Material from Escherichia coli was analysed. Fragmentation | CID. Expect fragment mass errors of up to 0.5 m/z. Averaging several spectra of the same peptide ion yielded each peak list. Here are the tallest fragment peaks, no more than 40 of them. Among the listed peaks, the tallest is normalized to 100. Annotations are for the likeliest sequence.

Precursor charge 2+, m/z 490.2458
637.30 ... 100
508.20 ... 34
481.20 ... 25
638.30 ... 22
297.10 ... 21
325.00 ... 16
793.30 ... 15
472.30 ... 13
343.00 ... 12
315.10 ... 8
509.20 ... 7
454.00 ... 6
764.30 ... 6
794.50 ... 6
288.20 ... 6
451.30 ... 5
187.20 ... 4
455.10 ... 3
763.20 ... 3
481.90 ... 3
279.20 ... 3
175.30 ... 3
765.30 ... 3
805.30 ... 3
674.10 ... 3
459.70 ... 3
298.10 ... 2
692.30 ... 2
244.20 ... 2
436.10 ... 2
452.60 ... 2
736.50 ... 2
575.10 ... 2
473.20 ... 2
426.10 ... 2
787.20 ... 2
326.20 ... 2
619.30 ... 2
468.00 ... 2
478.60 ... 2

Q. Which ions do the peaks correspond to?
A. 175.30 is y(1), 187.20 is b(2), 288.20 is y(2), 315.10 is a(4), 325.00 is b(4)-18, 343.00 is b(4), 451.30 is y(3), 472.30 is b(5), 473.20 is b(5) 13C, 481.20 is parent-18^2+, 508.20 is y(4), 509.20 is y(4) 13C, 637.30 is y(5), 638.30 is y(5) 13C, 692.30 is b(7), 793.30 is y(7), 805.30 is b(8)

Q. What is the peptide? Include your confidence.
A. ADGVEGYLR
Est. probability: 99%
Lower-ranked matches: none found

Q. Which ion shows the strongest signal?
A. m/z 637.30 is identified as y(5), representing the last 5 residues (EGYLR), charge 1+.